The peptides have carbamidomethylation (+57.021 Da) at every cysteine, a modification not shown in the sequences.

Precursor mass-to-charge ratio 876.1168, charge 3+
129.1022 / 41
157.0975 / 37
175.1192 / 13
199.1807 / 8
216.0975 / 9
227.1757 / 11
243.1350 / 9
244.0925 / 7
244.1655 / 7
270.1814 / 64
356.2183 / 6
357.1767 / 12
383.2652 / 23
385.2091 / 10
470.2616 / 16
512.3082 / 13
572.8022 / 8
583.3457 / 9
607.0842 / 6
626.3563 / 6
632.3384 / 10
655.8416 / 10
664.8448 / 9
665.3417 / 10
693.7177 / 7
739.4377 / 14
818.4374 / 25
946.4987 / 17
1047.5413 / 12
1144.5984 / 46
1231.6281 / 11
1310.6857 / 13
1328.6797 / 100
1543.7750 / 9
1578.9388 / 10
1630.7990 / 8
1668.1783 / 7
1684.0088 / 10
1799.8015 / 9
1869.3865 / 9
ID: [Carbamyl]-ILLENLGEASSQPSPTQSVQETVR
Chance of being right: 99%
Modifications: carbamylation on the N-terminus; Formula: C110H184N32O42; Calculated monoisotopic mass: 2625.3246 Da; Precursor error: +1.5 ppm; Matched intensity: 86%; Bond coverage: 16 of 23; From protein: Intermembrane lipid transfer protein VPS13C (VPS13C, Q709C8)
Assigned peaks: 129.10 a1, 157.10 b1, 175.12 y1, 199.18 int(LL-CO), 216.10 int(SQ), 227.18 int(LL), 243.14 int(LE), 244.09 int(EN), 270.18 b2, 356.22 int(LLE), 357.18 int(LEN), 383.27 b3, 470.26 int(LLEN), 512.31 b4, 572.80 y10^2+, 626.36 b5, 632.34 y5, 655.84 y12-H2O^2+, 664.84 y12^2+, 665.34 y12^2+ M+1, 739.44 b6, 818.44 y7, 946.50 y8, 1047.54 y9, 1144.60 y10, 1231.63 y11, 1328.68 y12, 1543.78 y14, 1630.80 y15

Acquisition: The sample comes from Homo sapiens. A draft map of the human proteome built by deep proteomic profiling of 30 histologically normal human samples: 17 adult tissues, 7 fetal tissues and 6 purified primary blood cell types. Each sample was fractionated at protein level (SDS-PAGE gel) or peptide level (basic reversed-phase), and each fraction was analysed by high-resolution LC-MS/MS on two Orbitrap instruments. Recorded for this sample: clinical group: histologically normal; time: adult; material: CD4+ T cells; extract: basic reversed-phase peptide fractionation; method: basic reversed-phase fractionation, LTQ Orbitrap Elite; fraction: 12. Digestion enzyme: trypsin. Ion dissociation was performed by HCD.